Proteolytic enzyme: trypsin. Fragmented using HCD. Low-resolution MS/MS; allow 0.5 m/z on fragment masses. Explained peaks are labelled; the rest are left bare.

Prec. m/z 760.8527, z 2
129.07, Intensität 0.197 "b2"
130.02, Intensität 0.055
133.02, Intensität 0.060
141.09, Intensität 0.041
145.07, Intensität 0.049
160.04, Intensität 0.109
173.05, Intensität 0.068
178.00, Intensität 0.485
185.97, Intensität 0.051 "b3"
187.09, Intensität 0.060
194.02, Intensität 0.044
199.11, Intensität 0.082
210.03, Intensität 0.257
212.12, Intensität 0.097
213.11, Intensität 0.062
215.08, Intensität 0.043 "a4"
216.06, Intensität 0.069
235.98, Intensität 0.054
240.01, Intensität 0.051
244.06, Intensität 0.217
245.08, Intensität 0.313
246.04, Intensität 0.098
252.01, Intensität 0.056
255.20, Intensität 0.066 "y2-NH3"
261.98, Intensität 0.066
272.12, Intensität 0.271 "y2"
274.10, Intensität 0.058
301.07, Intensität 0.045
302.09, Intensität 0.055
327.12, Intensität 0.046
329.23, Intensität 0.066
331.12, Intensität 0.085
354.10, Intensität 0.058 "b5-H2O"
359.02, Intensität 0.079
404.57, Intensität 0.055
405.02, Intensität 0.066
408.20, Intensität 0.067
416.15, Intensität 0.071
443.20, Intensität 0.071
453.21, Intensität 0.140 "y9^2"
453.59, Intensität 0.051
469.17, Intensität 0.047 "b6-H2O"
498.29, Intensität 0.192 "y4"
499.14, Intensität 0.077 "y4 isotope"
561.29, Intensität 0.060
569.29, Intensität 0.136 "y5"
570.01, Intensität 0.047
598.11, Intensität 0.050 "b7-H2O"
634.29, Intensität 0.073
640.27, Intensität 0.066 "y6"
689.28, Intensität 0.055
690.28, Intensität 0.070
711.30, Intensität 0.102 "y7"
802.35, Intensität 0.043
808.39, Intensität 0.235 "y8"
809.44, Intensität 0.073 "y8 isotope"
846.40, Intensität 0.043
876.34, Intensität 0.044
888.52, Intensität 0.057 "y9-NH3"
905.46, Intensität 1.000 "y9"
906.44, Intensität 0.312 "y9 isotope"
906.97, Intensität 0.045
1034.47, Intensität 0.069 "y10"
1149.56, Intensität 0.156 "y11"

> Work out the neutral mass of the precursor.
Neutral mass = 2 × (m/z − 1.00728) = 1519.691 Da.

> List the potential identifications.
1. GAGGEDEPPAAAPEPR, 0.99